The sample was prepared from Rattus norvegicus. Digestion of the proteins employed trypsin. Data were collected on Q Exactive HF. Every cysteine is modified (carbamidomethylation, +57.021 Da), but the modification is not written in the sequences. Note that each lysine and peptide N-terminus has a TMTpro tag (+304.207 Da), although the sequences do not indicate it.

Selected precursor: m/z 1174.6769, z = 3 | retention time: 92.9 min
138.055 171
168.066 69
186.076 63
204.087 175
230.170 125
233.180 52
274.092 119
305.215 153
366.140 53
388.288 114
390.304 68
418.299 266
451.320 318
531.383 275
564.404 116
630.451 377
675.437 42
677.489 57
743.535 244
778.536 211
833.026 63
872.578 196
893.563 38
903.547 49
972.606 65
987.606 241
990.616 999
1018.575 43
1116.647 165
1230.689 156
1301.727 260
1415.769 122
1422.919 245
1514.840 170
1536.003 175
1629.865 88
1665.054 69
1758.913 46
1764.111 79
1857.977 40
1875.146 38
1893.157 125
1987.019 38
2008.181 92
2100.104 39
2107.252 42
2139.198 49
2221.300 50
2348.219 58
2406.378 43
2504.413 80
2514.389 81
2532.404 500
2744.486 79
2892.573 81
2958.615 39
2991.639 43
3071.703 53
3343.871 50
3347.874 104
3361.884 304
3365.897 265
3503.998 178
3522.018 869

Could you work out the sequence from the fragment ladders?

The precursor at m/z 1174.6769, charge 3+, has a neutral mass of 3521.009 Da.

y ladder from the C-terminus, baseline water + proton = 19.018:
y1 451.320: +432.302 = K(+304.21)
y2 564.404: +113.084 = L/I
y3 677.489: +113.085 = L/I
y4 778.536: +101.047 = T
y5 893.563: +115.027 = D
y6 990.616: +97.053 = P
y7 1422.919: +432.303 = K(+304.21)
y8 1536.003: +113.084 = L/I
y9 1665.054: +129.051 = E
y10 1764.111: +99.057 = V
y11 1893.157: +129.046 = E
y12 2008.181: +115.024 = D
y13 2107.252: +99.071 = V
y14 2221.300: +114.048 = N
y16 2406.378: +185.078 = a gap that could be A + N, or G + Q
y ion 2892.573: +486.195 = unidentified residues
y ion 2991.639: +99.066 = V
The last y ion falls 530.38 short of MH+, which corresponds to a mass that would fit L/I + L/I, after taking off the terminal +304.21

b ions read from the N-terminal end; the starting point is a proton (1.007):
b1 418.299: +417.292 = L/I with the terminal +304.21
b2 531.383: +113.084 = L/I
b3 630.451: +99.068 = V
b4 743.535: +113.084 = L/I
b5 872.578: +129.043 = E
b6 987.606: +115.028 = D
b7 1116.647: +129.041 = E
b8 1230.689: +114.042 = N
b9 1301.727: +71.038 = A
b10 1415.769: +114.042 = N
b11 1514.840: +99.071 = V
b12 1629.865: +115.025 = D
b13 1758.913: +129.048 = E
b14 1857.977: +99.064 = V
b15 1987.019: +129.042 = E
b16 2100.104: +113.085 = L/I
b17 2532.404: +432.300 = K(+304.21)
b19 2744.486: +212.082 = a gap that could be D + P
b21 2958.615: +214.129 = a gap that could be L/I + T
b22 3071.703: +113.088 = L/I
From the last b ion to the whole peptide (MH+ - H2O): 432.30 = K(+304.21)

It matches LLVLEDENANVDEVELKPDTLIK, which is 3521.006 Da by calculation. Note that the steps do not separate L from I.

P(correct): 0.99
Matched peaks:
y6+: 990.616
precursor+: 3522.018
b17+: 2532.404
b3+: 630.451
y1+: 451.320
b2+: 531.383
b1+: 418.299
b9+: 1301.727
y7+: 1422.919
b4+: 743.535
b6+: 987.606
y4+: 778.536
b5+: 872.578
y8+: 1536.003
b11+: 1514.840
b7+: 1116.647
b8+: 1230.689
intact tag: 305.215
y11+: 1893.157
b10+: 1415.769
y2+: 564.404
y12+: 2008.181
b12+: 1629.865
b17-H2O+: 2514.389
y20+: 2892.573
a17+: 2504.413
b19+: 2744.486
y10+: 1764.111
y9+: 1665.054
a1+: 390.304
y6-H2O+: 972.606
y9++: 833.026
y3+: 677.489
b22+: 3071.703
y14+: 2221.300
b13+: 1758.913
y16+: 2406.378
y21+: 2991.639
int(ELK): 675.437
y13+: 2107.252
b14+: 1857.977
b16+: 2100.104
b21+: 2958.615
y5+: 893.563
y11-H2O+: 1875.146
b15+: 1987.019